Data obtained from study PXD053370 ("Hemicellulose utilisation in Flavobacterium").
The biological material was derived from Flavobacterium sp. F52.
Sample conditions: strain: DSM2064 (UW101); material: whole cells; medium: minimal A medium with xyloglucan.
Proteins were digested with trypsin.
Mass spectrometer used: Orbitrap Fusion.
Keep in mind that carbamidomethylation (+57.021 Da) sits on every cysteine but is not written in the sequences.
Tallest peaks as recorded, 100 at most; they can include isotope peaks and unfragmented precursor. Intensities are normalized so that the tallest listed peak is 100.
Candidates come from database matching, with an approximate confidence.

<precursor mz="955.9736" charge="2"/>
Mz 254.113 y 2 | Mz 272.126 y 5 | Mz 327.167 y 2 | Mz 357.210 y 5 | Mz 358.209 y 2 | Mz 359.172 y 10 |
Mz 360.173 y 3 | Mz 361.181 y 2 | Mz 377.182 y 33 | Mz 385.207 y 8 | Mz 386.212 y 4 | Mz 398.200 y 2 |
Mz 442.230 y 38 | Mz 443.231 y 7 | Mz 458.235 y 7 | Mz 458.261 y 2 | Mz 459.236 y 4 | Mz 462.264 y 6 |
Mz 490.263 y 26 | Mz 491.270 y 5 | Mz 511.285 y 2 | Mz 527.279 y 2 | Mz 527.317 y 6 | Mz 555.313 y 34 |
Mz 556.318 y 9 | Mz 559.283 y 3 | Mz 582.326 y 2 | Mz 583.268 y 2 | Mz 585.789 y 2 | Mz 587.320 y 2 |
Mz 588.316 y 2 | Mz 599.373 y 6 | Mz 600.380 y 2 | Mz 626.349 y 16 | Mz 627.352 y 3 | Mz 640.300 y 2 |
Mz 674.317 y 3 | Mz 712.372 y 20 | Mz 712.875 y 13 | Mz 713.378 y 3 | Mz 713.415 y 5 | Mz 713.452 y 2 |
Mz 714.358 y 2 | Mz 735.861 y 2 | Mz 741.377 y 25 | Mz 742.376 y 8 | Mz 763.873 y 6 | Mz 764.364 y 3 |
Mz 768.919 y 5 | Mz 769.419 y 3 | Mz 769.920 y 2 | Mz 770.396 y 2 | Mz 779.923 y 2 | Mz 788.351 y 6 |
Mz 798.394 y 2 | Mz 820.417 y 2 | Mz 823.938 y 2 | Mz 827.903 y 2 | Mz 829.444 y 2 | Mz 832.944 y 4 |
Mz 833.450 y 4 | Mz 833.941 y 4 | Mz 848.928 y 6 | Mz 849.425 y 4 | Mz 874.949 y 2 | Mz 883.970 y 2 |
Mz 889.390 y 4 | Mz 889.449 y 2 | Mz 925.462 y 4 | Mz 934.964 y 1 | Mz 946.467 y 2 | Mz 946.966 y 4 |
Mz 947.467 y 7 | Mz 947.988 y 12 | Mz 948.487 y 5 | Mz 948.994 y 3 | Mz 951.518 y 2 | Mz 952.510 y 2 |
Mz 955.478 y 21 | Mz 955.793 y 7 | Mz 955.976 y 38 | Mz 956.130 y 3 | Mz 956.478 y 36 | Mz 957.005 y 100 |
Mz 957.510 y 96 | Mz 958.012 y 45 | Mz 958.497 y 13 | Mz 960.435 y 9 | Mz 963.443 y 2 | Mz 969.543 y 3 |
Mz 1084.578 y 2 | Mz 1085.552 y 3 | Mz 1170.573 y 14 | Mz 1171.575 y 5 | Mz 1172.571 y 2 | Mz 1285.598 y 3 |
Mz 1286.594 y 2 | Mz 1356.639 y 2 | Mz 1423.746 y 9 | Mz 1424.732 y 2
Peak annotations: 458.235 [y4], 559.283 [y5], 788.351 [y7], 889.390 [y8], 960.435 [y9], 1170.573 [y11], 585.789 [y11²⁺], 1285.598 [y12], 1356.639 [y13], 763.873 [y15²⁺], 820.417 [y16²⁺], 848.928 [y17²⁺], 272.126 [b3], 385.207 [b4], 442.230 [b5], 555.313 [b6], 626.349 [b7], 741.377 [b8], 951.518 [b10], 254.113 [b3-H2O], 357.210 [a4], 527.317 [a6], 713.378 [a8], 946.966 [p-H2O²⁺], 947.467 [p-NH3²⁺], 955.976 [p²⁺], 386.212 [b4 M+1], 443.231 [b5 M+1], 459.236 [y4 M+1], 556.318 [b6 M+1], 627.352 [b7 M+1], 742.376 [b8 M+1], 849.425 [y17²⁺ M+1], 956.478 [p²⁺ M+1], 1171.575 [y11 M+1], 1172.571 [y11 M+2], 1286.594 [y12 M+1]
Peptide call: (+26)-TSGLGIADPIATNDTPEGR (fairly high, 90%)
PTMs: an acetaldehyde adduct on the N-terminus; Calculated monoisotopic mass: 1909.9381 Da; Measured neutral mass: 1909.933 Da; Stretches of unproven order: T1-S2, P9-I10, N13-D14, P16-R19